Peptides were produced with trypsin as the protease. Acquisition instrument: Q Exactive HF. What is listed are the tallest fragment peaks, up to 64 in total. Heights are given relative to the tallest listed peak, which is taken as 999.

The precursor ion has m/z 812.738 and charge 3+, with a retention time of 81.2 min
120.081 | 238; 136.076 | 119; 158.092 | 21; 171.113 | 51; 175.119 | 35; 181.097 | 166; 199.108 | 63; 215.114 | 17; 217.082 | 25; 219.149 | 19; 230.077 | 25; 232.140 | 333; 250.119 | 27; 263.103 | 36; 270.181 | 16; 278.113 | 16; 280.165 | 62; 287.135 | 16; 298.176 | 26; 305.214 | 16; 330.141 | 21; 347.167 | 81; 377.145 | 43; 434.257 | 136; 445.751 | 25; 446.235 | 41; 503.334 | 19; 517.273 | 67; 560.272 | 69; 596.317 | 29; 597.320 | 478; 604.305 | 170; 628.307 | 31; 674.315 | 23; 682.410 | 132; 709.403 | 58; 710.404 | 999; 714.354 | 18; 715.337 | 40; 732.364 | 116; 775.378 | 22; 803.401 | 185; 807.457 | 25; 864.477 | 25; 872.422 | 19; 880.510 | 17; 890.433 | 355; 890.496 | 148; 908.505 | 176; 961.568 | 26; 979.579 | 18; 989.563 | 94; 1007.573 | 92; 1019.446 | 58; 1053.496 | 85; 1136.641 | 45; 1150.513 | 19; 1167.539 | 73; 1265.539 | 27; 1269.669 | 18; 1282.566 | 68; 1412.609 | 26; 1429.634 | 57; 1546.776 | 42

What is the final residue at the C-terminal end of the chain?
Arginine, R.

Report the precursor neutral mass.
It is 2435.192 Da, since (m/z − 1.00728) × 3 gives that value.

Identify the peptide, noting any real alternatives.
[TMTpro]-EYIPTVFDNYSAQSAVDGR
Probability: 0.99

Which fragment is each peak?
immonium F at 120.081; immonium Y at 136.076; y1-17 at 158.092; internal AV at 171.113; y1 at 175.119; internal PT-18 at 181.097; internal PT at 199.108; y2-17 at 215.114; internal DN at 230.077; y2 at 232.140; internal NY-28 at 250.119; internal FD at 263.103; internal NY at 278.113; internal PTV-18 at 280.165; internal SAQ at 287.135; internal PTV at 298.176; cleaved tag at 305.214; y3-17 at 330.141; y3 at 347.167; internal FDN at 377.145; b1 at 434.257; y4 at 446.235; y5 at 517.273; internal PTVFD at 560.272; b2 at 597.320; y6 at 604.305; internal PTVFDN at 674.315; a3 at 682.410; b3 at 710.404; y7-18 at 714.354; y7-17 at 715.337; y7 at 732.364; y8 at 803.401; b4 at 807.457; y9-18 at 872.422; a5 at 880.510; y9 at 890.433; b5-18 at 890.496; b5 at 908.505; a6 at 979.579; b6-18 at 989.563; b6 at 1007.573; y10 at 1053.496; b7-18 at 1136.641; y11-17 at 1150.513; y11 at 1167.539; y12-17 at 1265.539; b8 at 1269.669; y12 at 1282.566; y13-17 at 1412.609; y13 at 1429.634; b10 at 1546.776